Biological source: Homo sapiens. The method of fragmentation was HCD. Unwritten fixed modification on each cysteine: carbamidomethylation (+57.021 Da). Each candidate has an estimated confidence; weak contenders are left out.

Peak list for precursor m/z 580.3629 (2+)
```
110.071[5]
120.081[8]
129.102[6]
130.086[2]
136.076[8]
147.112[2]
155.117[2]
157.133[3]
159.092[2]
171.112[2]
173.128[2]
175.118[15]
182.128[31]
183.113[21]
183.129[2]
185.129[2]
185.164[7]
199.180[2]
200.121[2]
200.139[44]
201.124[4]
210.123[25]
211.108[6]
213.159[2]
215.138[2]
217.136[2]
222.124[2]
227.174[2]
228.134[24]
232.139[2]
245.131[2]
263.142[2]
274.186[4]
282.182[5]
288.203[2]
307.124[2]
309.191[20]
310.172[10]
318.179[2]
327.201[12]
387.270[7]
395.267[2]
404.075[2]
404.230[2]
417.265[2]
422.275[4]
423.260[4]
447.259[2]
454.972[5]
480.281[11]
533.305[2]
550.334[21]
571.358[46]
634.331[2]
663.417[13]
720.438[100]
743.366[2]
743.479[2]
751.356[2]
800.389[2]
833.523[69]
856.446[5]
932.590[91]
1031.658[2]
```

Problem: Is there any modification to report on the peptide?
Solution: No reportable modification.

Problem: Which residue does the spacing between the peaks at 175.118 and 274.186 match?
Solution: Delta = 99.068; match: valine (V) (residue mass 99.068).

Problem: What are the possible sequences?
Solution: QVVLGLYIVR
Est. probability: 99%

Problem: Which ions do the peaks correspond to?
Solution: 175.118 is y1; 274.186 is y2; 387.270 is y3; 550.334 is y4; 663.417 is y5; 720.438 is y6; 833.523 is y7; 417.265 is y7^2+; 932.590 is y8; 1031.658 is y9; 228.134 is b2; 327.201 is b3; 533.305 is y4-17; 210.123 is b2-18; 211.108 is b2-17; 309.191 is b3-18; 310.172 is b3-17; 422.275 is b4-18; 423.260 is b4-17; 480.281 is b5-17; 200.139 is a2; 571.358 is precursor-18^2+; 171.112 is internal LG; 185.164 is internal VL-28; 213.159 is internal VL; 447.259 is internal LGLY; 136.076 is imm. Y